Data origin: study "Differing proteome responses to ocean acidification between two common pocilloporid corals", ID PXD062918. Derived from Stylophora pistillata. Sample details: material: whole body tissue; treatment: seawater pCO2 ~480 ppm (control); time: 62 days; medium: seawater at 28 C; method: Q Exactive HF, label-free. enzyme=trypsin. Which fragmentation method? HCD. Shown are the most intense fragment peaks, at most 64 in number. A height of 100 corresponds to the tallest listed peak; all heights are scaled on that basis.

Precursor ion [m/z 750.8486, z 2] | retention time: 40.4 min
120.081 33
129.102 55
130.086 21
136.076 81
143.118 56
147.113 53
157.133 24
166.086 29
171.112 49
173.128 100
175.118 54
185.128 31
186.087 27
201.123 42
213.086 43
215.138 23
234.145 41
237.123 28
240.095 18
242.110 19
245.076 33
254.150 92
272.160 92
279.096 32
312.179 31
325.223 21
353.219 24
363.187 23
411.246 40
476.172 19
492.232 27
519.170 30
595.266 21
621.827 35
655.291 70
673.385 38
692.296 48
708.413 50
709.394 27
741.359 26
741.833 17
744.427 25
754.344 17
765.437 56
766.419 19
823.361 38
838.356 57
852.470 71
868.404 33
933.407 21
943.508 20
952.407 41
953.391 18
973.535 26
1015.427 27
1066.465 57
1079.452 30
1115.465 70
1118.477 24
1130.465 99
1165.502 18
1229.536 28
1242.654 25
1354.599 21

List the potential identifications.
{"GLTVDM(ox)NVYEESK": "firm, 99%"}

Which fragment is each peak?
147.113 is y1 +K | 234.145 is y2 +S | 363.187 is y3 +E | 492.232 is y4 +E | 655.291 is y5 +Y | 868.404 is y7 +NV | 1130.465 is y9 +DM(ox) | 1229.536 is y10 +V | 171.112 is b2 +GL | 272.160 is b3 +T | 129.102 is y1-H2O | 130.086 is y1-NH3 | 1066.465 is y9-CH4SO | 254.150 is b3-H2O | 353.219 is b4-H2O | 143.118 is a2 | 136.076 is Y immonium

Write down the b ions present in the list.
b2 and b3.

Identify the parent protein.
Alanine--tRNA ligase (Aars, A0A2B4S5N4), residues 431 to 443.

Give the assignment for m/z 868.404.
It is y7 at m/z 868.404: the last 7 residues (NVYEESK), charge 1+.

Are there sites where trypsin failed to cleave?
Missed cleavages: none.